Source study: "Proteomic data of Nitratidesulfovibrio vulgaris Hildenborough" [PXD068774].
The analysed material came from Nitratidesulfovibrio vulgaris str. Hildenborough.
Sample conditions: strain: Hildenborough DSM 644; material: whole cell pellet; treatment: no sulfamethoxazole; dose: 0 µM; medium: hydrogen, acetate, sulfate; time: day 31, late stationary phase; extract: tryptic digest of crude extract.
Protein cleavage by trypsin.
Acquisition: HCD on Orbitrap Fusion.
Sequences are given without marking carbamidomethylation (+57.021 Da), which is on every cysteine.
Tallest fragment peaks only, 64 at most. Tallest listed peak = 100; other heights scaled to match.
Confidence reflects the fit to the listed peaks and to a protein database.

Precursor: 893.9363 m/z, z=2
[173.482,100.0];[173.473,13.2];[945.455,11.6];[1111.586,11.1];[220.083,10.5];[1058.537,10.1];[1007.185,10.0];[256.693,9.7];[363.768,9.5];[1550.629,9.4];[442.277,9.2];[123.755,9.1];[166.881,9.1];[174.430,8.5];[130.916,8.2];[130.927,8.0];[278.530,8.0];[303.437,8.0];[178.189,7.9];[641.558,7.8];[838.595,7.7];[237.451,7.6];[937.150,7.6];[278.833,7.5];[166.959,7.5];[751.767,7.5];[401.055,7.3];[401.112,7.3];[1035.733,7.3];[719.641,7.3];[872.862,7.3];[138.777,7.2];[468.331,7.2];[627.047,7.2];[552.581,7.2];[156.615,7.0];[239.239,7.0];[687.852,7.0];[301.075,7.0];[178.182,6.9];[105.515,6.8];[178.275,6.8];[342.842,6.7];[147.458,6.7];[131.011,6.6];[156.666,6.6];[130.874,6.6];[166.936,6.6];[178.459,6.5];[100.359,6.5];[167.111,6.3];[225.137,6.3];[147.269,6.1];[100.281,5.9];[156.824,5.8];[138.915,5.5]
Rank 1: VSDAQDILECVDPVAR (60%)
Peak labels: y4 = 442.277, y8 = 945.455, y9 = 1058.537